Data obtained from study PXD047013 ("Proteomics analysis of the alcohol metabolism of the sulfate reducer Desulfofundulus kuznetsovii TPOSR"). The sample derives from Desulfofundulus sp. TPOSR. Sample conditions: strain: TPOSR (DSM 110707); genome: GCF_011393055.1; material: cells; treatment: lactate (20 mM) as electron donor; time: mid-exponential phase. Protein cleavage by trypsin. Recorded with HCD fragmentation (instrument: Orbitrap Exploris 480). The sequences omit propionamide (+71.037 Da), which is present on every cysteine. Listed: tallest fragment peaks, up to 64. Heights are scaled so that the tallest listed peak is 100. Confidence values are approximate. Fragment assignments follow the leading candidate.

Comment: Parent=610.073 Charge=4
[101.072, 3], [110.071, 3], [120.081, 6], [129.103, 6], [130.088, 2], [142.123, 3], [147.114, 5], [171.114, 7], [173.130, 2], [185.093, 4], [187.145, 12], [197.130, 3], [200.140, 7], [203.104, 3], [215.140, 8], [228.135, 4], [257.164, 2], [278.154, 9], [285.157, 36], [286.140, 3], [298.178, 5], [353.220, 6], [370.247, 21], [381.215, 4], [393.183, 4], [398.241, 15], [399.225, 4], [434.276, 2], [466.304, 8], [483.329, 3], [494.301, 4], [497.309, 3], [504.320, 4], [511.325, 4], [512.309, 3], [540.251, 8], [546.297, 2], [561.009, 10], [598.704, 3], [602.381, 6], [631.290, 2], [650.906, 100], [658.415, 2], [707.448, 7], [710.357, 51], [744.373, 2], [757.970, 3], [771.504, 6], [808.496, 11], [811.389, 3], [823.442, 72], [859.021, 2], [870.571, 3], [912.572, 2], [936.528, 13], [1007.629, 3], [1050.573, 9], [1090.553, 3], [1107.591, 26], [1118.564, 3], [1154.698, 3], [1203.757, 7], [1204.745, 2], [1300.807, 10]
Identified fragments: imm(Q) 101.072, imm(H) 110.071, imm(F) 120.081, y1-H2O 129.103, y1-NH3 130.088, y1 147.114, a2 173.130, y5 631.290, y6 744.373, y14²⁺ 811.389
Best candidate: LSQLFKVPLNSDGFFLEAHM(ox)K (0.60)
Neutral mass: 2436.263 Da
Likely interfering peptide: LTTTLPPVHVIIVGLEK, 3+, precursor 610.71. Ions: b2 215.140, y6 658.415, y8 870.571, y9 1007.629, y12 1300.807